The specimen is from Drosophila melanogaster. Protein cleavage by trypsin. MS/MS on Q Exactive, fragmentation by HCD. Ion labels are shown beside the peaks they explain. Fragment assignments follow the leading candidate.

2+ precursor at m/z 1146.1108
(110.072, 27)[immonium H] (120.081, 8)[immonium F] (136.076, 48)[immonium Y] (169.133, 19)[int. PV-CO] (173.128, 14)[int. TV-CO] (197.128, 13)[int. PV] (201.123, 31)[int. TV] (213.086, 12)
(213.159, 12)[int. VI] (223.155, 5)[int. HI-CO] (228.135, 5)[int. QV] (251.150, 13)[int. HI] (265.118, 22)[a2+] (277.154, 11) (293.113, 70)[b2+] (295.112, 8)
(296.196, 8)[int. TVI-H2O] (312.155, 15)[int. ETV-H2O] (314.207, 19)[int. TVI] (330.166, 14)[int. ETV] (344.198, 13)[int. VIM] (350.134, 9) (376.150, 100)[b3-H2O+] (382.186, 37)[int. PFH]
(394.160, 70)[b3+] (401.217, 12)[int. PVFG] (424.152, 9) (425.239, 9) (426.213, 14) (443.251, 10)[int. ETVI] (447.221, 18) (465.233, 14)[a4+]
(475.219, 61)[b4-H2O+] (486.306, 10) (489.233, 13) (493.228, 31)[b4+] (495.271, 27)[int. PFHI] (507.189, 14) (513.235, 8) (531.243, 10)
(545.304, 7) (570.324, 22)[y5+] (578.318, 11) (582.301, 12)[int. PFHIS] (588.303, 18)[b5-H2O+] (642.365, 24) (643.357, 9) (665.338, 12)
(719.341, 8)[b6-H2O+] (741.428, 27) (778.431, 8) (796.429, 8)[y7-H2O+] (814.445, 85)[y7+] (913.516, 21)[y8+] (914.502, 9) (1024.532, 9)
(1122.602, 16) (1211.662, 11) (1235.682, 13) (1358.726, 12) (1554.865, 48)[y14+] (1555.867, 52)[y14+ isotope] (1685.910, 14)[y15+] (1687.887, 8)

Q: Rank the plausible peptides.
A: YETVIMPVFGIQVPFHISTI
Confidence in the match: 99%

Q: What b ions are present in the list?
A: b2, b3 and b4.

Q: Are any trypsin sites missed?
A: No.